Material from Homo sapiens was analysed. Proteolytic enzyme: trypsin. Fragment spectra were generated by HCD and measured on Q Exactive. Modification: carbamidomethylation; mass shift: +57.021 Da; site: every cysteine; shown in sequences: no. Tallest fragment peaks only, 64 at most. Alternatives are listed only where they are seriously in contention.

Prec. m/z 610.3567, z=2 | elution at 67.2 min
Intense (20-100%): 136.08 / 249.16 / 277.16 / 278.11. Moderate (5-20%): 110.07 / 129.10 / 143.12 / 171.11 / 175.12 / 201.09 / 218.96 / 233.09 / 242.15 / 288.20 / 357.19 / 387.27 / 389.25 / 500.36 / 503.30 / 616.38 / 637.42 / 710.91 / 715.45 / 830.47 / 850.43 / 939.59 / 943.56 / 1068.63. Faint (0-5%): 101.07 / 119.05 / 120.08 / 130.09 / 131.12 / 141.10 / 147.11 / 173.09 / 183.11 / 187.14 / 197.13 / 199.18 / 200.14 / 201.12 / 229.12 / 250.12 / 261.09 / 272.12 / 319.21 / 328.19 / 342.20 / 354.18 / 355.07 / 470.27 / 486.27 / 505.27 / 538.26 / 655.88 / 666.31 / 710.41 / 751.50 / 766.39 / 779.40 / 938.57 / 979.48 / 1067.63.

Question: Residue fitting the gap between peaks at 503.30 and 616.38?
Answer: Delta = 113.08; match: leucine or isoleucine (L/I) (residue mass 113.08).

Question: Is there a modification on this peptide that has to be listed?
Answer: Yes: a diglycine remnant of ubiquitin on K8.

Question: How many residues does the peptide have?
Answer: The peptide has 9 residues.

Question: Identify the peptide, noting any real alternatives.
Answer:
#1 YLLDVLNK(+114.04)K	99%

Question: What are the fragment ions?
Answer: 136.08: Imm-Y, 249.16: a2, 277.16: b2, 943.56: y7, 616.38: y4, 503.30: y3, 830.47: y6, 389.25: y2, 715.45: y5, 129.10: y1-H2O, 357.19: internal NK(+114.04), 147.11: y1, 328.19: internal LDV, 229.12: internal LD, 130.09: y1-NH3, 470.27: internal LNK(+114.04), 486.27: y3-NH3, 342.20: internal LLD, 201.12: internal LD-CO, 505.27: b4

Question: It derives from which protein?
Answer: Gamma-tubulin complex component 3 (TUBGCP3, Q96CW5), residues 544 to 552.

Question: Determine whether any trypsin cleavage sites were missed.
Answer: No.

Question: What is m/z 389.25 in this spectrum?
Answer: m/z 389.25 corresponds to y2, i.e. the last 2 residues (KK), charge 1+.